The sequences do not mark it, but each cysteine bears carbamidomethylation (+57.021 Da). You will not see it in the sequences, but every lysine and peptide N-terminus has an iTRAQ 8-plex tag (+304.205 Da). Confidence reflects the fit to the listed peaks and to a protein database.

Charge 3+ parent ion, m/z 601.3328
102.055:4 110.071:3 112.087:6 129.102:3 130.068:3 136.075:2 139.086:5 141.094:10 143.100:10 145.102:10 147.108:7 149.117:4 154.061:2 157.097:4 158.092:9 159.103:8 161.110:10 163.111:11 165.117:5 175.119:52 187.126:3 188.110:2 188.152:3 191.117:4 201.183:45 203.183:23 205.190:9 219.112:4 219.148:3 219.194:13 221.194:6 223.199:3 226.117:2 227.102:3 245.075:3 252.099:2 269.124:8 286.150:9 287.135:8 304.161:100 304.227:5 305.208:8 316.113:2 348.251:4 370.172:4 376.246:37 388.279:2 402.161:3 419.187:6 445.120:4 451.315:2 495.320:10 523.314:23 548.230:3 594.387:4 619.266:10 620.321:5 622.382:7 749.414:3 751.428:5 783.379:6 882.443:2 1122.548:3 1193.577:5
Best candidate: AFVEKAEDER
Estimated probability: 99%
Modifications: only the fixed ones; Chemical formula: C65[13C]14H128N20[15N]2O25; Precursor mass error: -3.6 ppm; Matched intensity: 53%; Bonds covered: 9 of 9; Protein: Kinetochore associated 1 (Kntc1, A0A8I6G9X6); Residues: 123-132
Ion assignments: 102.06 -> imm. E | 112.09 -> imm. R-NH3 | 158.09 -> y1-NH3 | 175.12 -> y1 | 245.08 -> int(ED) | 286.15 -> y2-H2O | 287.14 -> y2-NH3 | 304.16 -> y2 | 305.21 -> cleaved tag | 316.11 -> int(AED) | 348.25 -> a1 | 376.25 -> b1 | 402.16 -> y3-NH3 | 419.19 -> y3 | 495.32 -> a2 | 523.31 -> b2 | 548.23 -> y4 | 594.39 -> a3 | 619.27 -> y5 | 622.38 -> b3 | 751.43 -> b4

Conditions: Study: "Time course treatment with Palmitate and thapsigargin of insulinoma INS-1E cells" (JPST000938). This sample is of Rattus rattus origin. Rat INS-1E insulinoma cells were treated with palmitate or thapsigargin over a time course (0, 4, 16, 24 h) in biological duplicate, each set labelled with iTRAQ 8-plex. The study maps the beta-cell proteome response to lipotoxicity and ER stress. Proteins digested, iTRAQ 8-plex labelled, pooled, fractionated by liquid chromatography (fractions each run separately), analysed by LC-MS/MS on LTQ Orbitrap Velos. Recorded for this sample: material: INS-1E insulinoma cells; strain: INS-1E. For digestion, trypsin was used. Peptides were fragmented with HCD and the spectra were recorded on LTQ Orbitrap Velos.